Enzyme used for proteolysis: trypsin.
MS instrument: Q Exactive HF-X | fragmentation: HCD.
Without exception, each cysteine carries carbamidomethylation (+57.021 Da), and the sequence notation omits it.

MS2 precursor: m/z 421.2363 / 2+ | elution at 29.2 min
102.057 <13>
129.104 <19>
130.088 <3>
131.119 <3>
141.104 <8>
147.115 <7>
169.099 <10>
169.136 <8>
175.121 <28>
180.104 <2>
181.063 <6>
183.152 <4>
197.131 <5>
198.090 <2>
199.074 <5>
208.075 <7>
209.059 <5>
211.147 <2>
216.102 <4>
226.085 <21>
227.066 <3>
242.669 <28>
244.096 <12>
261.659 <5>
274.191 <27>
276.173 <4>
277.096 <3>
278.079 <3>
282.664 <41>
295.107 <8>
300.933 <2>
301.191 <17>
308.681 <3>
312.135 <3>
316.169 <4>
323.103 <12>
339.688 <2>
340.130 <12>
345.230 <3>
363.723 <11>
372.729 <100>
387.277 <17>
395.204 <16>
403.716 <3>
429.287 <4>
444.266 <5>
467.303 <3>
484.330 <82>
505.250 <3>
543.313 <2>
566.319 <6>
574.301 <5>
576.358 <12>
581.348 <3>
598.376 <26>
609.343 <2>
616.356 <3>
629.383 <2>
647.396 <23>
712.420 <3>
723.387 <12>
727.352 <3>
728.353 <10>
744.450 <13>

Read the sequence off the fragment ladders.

The precursor's neutral mass is 840.458 Da, given m/z 421.2363 and charge 2+.

The y ions, taken from the C-terminus, build up from water plus a proton (19.018):
y1 175.121: +156.103 = R
y2 274.191: +99.070 = V
y3 387.277: +113.086 = L/I
y4 484.330: +97.053 = P
y5 598.376: +114.046 = N
y6 712.420: +114.044 = N
MH+ exceeds the last y ion by 129.05, corresponding to E

ENNPIVR matches; calculated mass 840.445 Da. The steps do not tell L from I, so the letters chosen there are not shown by the ladders.

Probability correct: 99%
Labelled peaks:
102.057 a1
175.121 y1
216.102 a2
226.085 b2-H2O
227.066 b2-NH3
242.669 y4++
244.096 b2
274.191 y2
340.130 b3-H2O
387.277 y3
467.303 y4-NH3
484.330 y4
581.348 y5-NH3
598.376 y5
712.420 y6